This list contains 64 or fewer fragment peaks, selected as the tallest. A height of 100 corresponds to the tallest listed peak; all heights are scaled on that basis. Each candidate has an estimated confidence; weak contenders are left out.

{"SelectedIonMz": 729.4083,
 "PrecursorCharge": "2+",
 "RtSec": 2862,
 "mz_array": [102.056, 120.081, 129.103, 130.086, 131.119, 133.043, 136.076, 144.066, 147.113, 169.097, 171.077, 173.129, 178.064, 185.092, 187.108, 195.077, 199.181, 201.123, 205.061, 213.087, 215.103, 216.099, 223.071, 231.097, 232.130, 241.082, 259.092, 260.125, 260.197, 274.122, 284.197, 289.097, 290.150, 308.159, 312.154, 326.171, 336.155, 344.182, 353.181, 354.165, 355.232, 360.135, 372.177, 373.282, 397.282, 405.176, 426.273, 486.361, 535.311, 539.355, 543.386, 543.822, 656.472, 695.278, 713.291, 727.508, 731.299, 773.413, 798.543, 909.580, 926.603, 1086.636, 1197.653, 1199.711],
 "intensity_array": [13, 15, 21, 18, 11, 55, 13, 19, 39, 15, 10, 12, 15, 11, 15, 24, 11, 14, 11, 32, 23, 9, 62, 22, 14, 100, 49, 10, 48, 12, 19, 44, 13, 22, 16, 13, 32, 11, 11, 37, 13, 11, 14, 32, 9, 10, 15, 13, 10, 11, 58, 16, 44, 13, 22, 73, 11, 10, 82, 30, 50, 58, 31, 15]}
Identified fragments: 147.11 y1 +K | 260.20 y2 +L | 373.28 y3 +I | 486.36 y4 +L | 543.39 y5 +G | 656.47 y6 +L | 727.51 y7 +A | 798.54 y8 +A | 926.60 y9 +Q | 1086.64 y10 +C[Carbamidomethyl] | 543.82 y10++ | 1199.71 y11 +L | 259.09 b2 +[Acetyl]-ES | 372.18 b3 +L | 731.30 b6 +C[Carbamidomethyl]QA | 129.10 y1-H2O | 130.09 y1-NH3 | 909.58 y9-NH3 | 535.31 y10-NH3++ | 241.08 b2-H2O | 354.17 b3-H2O | 713.29 b6-H2O | 144.07 a1 | 231.10 a2 | 344.18 a3 | 173.13 int. SL-CO | 201.12 int. SL | 274.12 int. LC[Carbamidomethyl] | 284.20 int. LGL | 289.10 int. C[Carbamidomethyl]Q | 355.23 int. ALGL | 360.14 int. C[Carbamidomethyl]QA | 397.28 int. LGLI | 102.06 imm. E | 133.04 imm. C(cam)
Ranking:
#1 [Acetyl]-ESLC[Carbamidomethyl]QAALGLILK	85%
#2 other	15%
Elemental formula: C64H112N16O20S
Theoretical neutral mass: 1456.7960 Da
Precursor mass error: +4.2 ppm
Cleavages seen: 11 of 12
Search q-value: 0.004
Organism: Homo sapiens
Measured neutral mass: 1456.802 Da
Stretches of unproven order: E1-S2

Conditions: The analysed material came from Homo sapiens. The sample: strain: HepG2; material: cells; genotype: overexpression of Flag/SBP-tagged PHF2; extract: streptavidin affinity pull-down; treatment: bait: Flag/SBP-PHF2. The protease used was trypsin. The mass spectrometer used was Q Exactive, with HCD as the fragmentation method.